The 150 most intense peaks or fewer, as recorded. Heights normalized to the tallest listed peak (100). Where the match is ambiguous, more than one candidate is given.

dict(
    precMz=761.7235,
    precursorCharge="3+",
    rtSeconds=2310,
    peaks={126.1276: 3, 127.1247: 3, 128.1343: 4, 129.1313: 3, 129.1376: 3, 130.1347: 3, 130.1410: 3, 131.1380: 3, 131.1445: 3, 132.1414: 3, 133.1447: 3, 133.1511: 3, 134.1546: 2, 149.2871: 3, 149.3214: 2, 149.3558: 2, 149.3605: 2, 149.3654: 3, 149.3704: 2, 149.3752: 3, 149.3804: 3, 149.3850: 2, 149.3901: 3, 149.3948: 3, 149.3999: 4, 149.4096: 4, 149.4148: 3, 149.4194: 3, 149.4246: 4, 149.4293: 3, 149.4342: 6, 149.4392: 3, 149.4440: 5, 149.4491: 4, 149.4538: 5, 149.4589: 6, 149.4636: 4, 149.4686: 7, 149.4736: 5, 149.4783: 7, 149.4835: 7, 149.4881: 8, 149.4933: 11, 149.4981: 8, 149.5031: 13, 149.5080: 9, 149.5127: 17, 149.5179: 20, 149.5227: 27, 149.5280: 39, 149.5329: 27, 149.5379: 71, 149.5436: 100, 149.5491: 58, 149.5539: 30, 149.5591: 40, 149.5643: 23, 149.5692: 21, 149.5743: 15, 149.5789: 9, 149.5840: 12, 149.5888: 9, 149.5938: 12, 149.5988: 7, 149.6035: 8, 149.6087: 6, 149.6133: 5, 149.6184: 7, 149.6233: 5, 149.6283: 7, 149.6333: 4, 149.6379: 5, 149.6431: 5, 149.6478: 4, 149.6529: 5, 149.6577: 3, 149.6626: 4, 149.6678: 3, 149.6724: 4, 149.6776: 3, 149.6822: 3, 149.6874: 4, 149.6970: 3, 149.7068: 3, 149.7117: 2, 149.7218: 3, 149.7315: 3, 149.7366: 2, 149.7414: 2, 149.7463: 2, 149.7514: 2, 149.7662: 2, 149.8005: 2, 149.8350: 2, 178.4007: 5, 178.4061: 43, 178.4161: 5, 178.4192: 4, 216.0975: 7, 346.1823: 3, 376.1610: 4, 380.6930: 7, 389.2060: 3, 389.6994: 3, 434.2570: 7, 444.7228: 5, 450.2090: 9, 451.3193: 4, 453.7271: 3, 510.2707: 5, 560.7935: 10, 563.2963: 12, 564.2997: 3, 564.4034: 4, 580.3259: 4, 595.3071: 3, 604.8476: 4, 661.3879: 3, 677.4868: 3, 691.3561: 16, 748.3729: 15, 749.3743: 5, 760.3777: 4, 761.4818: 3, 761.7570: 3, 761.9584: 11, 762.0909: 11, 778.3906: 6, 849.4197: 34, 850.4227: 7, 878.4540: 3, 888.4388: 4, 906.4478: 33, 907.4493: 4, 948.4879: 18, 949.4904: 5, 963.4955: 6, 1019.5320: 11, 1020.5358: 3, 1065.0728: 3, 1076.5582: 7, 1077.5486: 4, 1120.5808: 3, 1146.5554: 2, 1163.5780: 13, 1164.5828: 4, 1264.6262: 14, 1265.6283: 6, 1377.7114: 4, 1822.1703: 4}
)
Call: (tmtpro)-EEQSQITSQVTGQIGW(diox)R
Estimated probability: 90%
Theoretical neutral mass: 2282.1463 Da
Bonds covered: 12 of 16
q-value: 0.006
Taxon: Homo sapiens
Precursor neutral mass: 2282.149 Da
Ions assigned: y3+ 450.2090 | y5++ 346.1823 | y6+ 748.3729 | y7+ 849.4197 | y8+ 948.4879 | y10+ 1163.5780 | y11+ 1264.6262 | y12+ 1377.7114 | b1+ 434.2570 | b2+ 563.2963 | b3+ 691.3561 | b4+ 778.3906 | b5+ 906.4478 | b6+ 1019.5320 | b7+ 1120.5808 | y2-NH3+ 376.1610 | y10-NH3+ 1146.5554 | b5-H2O+ 888.4388 | a5+ 878.4540 | tag reporter 126.1276 | tag reporter 127.1247 | tag reporter 128.1343 | tag reporter 129.1313 | tag reporter 129.1376 | tag reporter 130.1347 | tag reporter 130.1410 | tag reporter 131.1380 | tag reporter 131.1445 | tag reporter 132.1414 | tag reporter 133.1447 | tag reporter 133.1511 | tag reporter 134.1546 | b2+ isotope 564.2997 | y6+ isotope 749.3743 | y7+ isotope 850.4227 | b5+ isotope 907.4493 | y8+ isotope 949.4904 | b6+ isotope 1020.5358 | y10+ isotope 1164.5828 | y11+ isotope 1265.6283

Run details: The origin of the sample is Homo sapiens. The sample: strain: HCT116; material: cell lysate; extract: soluble fraction after 48-58 °C heat gradient; multiplexed treatments: water control, O-acetyl-ADP-ribose, ADP-ribose, nicotinamide, NAD, AMP (1 mM each). Proteins were proteolysed with trypsin. Spectra from Orbitrap Fusion Lumos, fragmentation method HCD.